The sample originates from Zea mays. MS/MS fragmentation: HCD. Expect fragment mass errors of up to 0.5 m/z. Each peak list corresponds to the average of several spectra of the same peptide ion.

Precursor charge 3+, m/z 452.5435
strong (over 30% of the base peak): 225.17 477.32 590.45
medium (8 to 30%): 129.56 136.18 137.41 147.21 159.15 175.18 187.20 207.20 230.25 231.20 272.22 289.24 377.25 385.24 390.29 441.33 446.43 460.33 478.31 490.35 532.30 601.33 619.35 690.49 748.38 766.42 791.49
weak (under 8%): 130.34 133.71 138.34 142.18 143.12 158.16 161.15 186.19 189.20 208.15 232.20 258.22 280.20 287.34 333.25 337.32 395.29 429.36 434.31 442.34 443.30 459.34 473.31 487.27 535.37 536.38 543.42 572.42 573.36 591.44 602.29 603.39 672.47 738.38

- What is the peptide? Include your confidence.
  {"SHC[+57.0215]FSFLSTNR": "99%"}

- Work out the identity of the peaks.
  y_1-NH3 158.16 | y_1 175.18 | b_2-H2O 207.20 | b_2 225.17 | y_2-NH3 272.22 | y_2 289.24 | b_3 385.24 | y_3 390.29 | y_4-H2O 459.34 | y_4-NH3 460.33 | y_4 477.32 | y_4 isotope 478.31 | b_4 532.30 | y_5-H2O 572.42 | y_5 590.45 | b_5-H2O 601.33 | b_5-H2O isotope 602.29 | b_5 619.35 | b_6-H2O 748.38 | b_6 766.42

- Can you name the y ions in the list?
  y1, y2, y3, y4 and y5.